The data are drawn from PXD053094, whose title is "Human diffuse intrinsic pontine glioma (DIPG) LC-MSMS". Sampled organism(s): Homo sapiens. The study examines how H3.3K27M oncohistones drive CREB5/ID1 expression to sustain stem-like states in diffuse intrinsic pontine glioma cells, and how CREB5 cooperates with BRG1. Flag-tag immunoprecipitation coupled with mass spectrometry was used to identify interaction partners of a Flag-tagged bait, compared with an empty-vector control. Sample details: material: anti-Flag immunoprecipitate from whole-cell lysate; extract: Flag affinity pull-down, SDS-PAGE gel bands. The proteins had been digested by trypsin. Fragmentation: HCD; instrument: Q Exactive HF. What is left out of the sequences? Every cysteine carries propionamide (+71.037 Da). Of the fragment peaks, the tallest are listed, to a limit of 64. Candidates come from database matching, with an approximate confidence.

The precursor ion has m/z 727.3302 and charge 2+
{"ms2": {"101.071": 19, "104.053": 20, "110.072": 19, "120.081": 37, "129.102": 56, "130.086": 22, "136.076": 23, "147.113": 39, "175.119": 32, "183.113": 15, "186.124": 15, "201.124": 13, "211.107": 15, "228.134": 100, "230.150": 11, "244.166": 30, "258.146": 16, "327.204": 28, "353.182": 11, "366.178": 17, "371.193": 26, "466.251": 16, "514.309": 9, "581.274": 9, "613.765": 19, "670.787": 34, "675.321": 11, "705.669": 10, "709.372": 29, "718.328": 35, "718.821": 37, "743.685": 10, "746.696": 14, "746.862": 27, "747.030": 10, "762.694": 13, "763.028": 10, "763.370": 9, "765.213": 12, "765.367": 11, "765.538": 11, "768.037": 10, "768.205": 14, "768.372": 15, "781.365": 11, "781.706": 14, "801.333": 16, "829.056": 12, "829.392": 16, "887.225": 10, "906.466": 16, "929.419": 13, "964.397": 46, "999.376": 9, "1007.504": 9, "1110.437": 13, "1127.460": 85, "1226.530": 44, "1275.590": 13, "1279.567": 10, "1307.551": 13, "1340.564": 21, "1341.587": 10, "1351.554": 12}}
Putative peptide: INVYYNESSSQK + a sodium ion in place of a proton (+21.982 Da) (site open) (high)
Source protein: Tubulin beta-6 chain (TUBB6, Q9BUF5)
Protein positions: 47-58
Taxon: Homo sapiens
Fragment assignments: 147.113 (y(1)) | 801.333 (y(7)) | 964.397 (y(8)) | 1127.460 (y(9)) | 1226.530 (y(10)) | 613.765 (y(10)++) | 1340.564 (y(11)) | 670.787 (y(11)++) | 228.134 (b(2)) | 327.204 (b(3)) | 1307.551 (b(11)) | 129.102 (y(1)-H2O) | 130.086 (y(1)-NH3) | 258.146 (y(2)-NH3) | 1110.437 (y(9)-NH3) | 211.107 (b(2)-NH3) | 718.328 (precursor-H2O++) | 718.821 (precursor-NH3++) | 101.071 (Imm-Q) | 136.076 (Imm-Y)